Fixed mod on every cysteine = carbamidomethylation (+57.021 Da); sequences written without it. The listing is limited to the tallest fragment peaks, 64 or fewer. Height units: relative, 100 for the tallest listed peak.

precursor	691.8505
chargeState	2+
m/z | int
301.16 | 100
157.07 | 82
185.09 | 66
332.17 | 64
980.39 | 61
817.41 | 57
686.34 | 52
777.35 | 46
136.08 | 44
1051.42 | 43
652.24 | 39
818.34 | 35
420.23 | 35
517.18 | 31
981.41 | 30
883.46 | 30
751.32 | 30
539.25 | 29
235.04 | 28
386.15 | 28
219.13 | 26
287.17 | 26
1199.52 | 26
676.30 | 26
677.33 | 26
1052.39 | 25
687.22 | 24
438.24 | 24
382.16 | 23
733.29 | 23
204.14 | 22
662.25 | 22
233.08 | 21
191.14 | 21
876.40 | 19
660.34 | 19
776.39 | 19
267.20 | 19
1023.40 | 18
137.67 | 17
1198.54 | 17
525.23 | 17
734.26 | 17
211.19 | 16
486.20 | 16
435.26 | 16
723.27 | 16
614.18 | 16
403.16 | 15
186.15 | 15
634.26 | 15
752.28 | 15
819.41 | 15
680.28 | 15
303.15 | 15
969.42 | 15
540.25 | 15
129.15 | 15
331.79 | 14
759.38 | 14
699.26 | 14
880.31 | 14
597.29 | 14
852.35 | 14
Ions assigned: y1-H2O = 129.15; imm(Y) = 136.08; a2 = 157.07; b2 = 185.09; y2 = 204.14; y3 = 301.16; b3 = 332.17; b4 = 403.16; y4-H2O = 420.23; y4 = 438.24; y5 = 539.25; y6 = 686.34; y6 isotope = 687.22; y7 = 817.41; y7 isotope = 818.34; y8 = 980.39; y8 isotope = 981.41; y9 = 1051.42; y9 isotope = 1052.39; y10 = 1198.54
Best candidate: ALFAYMFTHPGK [very strong, 99%]
Molecular formula: C67H95N15O15S
Monoisotopic mass: 1381.6853 Da
Explained intensity: 48%
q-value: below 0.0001
Residues the ladder does not order: A1-L2, G11-K12

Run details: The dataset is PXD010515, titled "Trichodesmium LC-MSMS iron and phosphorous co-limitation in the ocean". Organism(s): Trichodesmium erythraeum IMS101. Recorded for this sample: strain: IMS101. The digesting enzyme was trypsin. Mass spectrometer: Orbitrap Fusion. Fragment m/z values are accurate only to about 0.5.